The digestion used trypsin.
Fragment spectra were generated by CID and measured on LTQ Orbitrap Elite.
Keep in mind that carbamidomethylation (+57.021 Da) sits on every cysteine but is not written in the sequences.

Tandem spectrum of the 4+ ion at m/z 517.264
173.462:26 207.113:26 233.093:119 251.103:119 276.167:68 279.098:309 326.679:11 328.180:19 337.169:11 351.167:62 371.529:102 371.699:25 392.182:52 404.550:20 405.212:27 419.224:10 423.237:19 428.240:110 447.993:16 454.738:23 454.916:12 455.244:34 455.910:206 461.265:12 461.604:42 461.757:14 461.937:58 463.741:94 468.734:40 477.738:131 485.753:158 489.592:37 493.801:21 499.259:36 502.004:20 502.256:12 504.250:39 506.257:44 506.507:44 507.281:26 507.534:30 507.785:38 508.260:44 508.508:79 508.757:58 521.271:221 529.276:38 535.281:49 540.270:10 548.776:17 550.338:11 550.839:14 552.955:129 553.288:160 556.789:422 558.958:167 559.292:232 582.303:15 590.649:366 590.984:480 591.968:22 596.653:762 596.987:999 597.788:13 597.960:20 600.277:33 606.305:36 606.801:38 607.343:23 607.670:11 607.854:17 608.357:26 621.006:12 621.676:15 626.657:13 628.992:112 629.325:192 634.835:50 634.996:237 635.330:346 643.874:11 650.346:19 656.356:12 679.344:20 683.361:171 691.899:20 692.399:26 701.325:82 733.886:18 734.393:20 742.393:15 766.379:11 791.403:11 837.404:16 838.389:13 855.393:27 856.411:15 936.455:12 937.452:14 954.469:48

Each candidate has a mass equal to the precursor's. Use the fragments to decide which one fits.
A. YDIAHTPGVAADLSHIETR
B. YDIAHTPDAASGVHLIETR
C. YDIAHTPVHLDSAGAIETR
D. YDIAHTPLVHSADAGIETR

A fits best.

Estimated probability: 99%
Peaks accounted for:
y2	276.17
y3	405.21
y5++	328.18
y6	742.39
y6++	371.70
y7++	428.24
y8++	485.75
y9++	521.27
y10++	556.79
y10+++	371.53
y11+++	404.55
y12++	634.84
y13++	683.36
y13+++	455.91
y14++	733.89
y14+++	489.59
y15+++	535.28
y16+++	558.96
y17+++	596.65
y18+++	635.00
b2	279.10
b3	392.18
b5	600.28
b6	701.33
b6++	351.17
b9	954.47
b9++	477.74
b11++	548.78
b9-H2O	936.46
b9-H2O++	468.73
b10-H2O++	504.25
b18-H2O++	937.45
a2	251.10
internal IAHT	423.24
y16+++ isotope	559.29
y17+++ isotope	596.99
y18+++ isotope	635.33
y14++ isotope	734.39